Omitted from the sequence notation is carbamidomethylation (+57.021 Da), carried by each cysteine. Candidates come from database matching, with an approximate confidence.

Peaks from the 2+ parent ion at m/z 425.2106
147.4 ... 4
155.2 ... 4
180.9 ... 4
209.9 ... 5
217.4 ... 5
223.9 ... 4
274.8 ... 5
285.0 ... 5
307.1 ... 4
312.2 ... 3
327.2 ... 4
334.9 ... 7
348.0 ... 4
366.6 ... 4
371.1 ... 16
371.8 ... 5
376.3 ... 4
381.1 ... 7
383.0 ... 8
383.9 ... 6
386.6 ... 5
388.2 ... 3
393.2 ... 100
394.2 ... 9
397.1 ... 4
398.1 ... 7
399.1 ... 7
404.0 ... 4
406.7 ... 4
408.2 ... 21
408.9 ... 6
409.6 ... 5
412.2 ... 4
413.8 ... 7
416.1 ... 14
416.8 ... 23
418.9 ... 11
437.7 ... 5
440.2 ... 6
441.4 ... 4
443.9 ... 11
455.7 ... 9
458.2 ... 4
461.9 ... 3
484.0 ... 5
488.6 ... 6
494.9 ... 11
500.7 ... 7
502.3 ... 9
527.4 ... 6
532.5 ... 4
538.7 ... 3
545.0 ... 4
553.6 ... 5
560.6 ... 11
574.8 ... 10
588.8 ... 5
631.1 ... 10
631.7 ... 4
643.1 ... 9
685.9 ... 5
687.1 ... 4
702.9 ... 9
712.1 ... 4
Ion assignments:
  274.8 y2
  631.1 y5
  461.9 b4
  574.8 b5
  702.9 b6
  371.1 y3-NH3
  443.9 b4-H2O
  416.1 p-H2O++
  416.8 p-NH3++
Match: M[+15.9949]AENLQK [90%]
Mods: oxidation on M1 | Calculated monoisotopic mass: 848.4062 Da | Error: +0.5 ppm | Matched intensity: 19% | Cleavages seen: 4 of 6 | Protein: Protein translocase subunit SecY (secY, A0A2T5IP83) | Position in protein: 336-342 | Protein's organism: Trichococcus patagoniensis | Observed mass: 848.407 Da | Order not shown by the fragments: M1-A2, E3-N4

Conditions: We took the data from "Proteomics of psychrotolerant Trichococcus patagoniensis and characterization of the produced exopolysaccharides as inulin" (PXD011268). The analysed material came from Trichococcus patagoniensis. Conditions of this sample: strain: DSM 18806T; material: cells; treatment: growth at 30 °C; extract: French press lysate, in-gel tryptic digest; fraction: gel slice c. The sample was digested using trypsin. Fragmentation: CID; instrument: LTQ Orbitrap. The fragment scans are low resolution (about ±0.5 m/z).